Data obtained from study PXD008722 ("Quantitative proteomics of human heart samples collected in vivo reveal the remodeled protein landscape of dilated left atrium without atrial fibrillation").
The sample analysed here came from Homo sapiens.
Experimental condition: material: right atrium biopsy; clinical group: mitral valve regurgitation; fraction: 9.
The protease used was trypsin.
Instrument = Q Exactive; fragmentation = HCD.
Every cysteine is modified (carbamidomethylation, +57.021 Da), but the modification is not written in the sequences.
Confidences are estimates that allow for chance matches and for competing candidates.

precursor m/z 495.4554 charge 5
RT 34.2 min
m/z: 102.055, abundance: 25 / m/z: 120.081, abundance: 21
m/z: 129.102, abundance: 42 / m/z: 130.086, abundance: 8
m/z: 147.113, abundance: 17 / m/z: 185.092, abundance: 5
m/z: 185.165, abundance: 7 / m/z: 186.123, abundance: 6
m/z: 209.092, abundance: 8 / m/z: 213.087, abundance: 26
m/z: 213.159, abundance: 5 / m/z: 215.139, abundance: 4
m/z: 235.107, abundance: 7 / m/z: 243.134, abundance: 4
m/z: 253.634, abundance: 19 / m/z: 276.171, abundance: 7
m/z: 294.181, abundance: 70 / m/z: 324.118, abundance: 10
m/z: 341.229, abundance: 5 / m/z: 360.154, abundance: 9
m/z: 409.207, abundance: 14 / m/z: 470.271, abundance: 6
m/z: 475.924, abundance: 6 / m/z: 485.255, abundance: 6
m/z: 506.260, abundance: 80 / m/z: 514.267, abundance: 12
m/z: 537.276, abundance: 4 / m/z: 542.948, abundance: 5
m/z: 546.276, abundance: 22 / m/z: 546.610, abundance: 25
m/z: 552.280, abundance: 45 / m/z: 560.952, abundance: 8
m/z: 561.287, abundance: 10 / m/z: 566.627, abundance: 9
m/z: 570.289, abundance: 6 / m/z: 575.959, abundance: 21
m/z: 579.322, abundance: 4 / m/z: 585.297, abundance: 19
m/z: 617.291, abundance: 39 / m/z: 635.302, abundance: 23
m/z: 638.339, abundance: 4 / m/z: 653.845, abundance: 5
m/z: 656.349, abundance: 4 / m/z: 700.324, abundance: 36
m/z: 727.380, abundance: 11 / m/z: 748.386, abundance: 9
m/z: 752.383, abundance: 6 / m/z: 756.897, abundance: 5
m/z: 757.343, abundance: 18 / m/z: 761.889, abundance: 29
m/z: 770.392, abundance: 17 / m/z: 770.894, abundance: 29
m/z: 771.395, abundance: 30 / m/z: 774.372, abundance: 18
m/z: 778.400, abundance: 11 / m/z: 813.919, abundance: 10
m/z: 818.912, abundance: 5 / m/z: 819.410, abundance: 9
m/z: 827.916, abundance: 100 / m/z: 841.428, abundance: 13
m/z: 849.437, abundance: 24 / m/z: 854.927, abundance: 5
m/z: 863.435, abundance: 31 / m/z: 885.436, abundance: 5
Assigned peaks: 102.055: E immonium, 120.081: F immonium, 129.102: y1-H2O, 130.086: y1-NH3, 147.113: y1, 185.092: internal-PD-CO, 186.123: internal-GK, 213.087: internal-PD, 215.139: internal-LE-CO, 235.107: internal-FS, 243.134: internal-LE, 253.634: y4^2+, 276.171: y2-H2O, 294.181: y2, 341.229: b3, 360.154: internal-PDF, 409.207: y3, 470.271: b4, 485.255: b13^3+, 506.260: y4, 514.267: b14^3+, 552.280: b15^3+, 561.287: b10-NH3^2+, 575.959: b16^3+, 585.297: b5, 617.291: y5-H2O, 635.302: y5, 653.845: b12^2+, 656.349: internal-PRPAFS, 700.324: b6, 727.380: b13^2+, 748.386: y6, 757.343: b7, 761.889: b14-H2O^2+, 770.894: b14^2+, 771.395: b14^2+ isotope, 818.912: b15-H2O^2+, 819.410: b15-H2O^2+ isotope, 827.916: b15^2+, 854.927: b16-NH3^2+, 863.435: b16^2+, 885.436: b8
Best match: RIAEDDGKPRPAFSNALEPDFK
Chance of being right: 99%
Formula: C109H169N31O35; Calculated monoisotopic mass: 2472.2397 Da; Error: +0.4 ppm; Matched intensity: 79%; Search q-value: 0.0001; Taxon: Homo sapiens; Neutral mass: 2472.241 Da; Order not fixed by the main ion series: R1-A3, P9-A12